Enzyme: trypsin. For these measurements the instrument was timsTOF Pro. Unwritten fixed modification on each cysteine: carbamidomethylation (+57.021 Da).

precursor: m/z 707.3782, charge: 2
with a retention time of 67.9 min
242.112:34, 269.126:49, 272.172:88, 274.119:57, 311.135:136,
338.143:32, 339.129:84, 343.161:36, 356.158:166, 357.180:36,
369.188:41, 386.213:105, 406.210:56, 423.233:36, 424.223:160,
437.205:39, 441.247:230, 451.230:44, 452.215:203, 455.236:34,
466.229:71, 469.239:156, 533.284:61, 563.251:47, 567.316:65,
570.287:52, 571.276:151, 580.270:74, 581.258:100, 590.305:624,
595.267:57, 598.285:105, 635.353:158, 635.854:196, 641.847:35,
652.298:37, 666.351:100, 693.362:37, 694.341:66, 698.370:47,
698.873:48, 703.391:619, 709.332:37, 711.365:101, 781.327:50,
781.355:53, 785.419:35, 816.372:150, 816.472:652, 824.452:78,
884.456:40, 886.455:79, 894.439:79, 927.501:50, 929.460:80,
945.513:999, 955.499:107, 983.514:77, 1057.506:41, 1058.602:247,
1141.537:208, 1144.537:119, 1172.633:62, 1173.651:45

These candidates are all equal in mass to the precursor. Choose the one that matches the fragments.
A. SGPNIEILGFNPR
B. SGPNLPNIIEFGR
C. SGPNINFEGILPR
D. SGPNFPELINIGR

A - SGPNIEILGFNPR. b and y ion matches: 16 for A, 7 for B, 8 for C and 6 for D.

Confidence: 99%
Ion assignments: 272.172 = y2 | 386.213 = y3 | 533.284 = y4 | 590.305 = y5 | 703.391 = y6 | 816.472 = y7 | 945.513 = y8 | 1058.602 = y9 | 1172.633 = y10 | 635.353 = y11²⁺ | 242.112 = b3 | 356.158 = b4 | 469.239 = b5 | 598.285 = b6 | 711.365 = b7 | 824.452 = b8 | 369.188 = y3-NH3 | 927.501 = y8-H2O | 338.143 = b4-H2O | 339.129 = b4-NH3 | 451.230 = b5-H2O | 452.215 = b5-NH3 | 580.270 = b6-H2O | 581.258 = b6-NH3 | 693.362 = b7-H2O | 694.341 = b7-NH3 | 441.247 = a5 | 570.287 = a6 | 698.370 = precursor-H2O²⁺ | 698.873 = precursor-NH3²⁺ | 269.126 = internal GPN | 567.316 = internal PNIEI | 635.854 = y11²⁺ 13C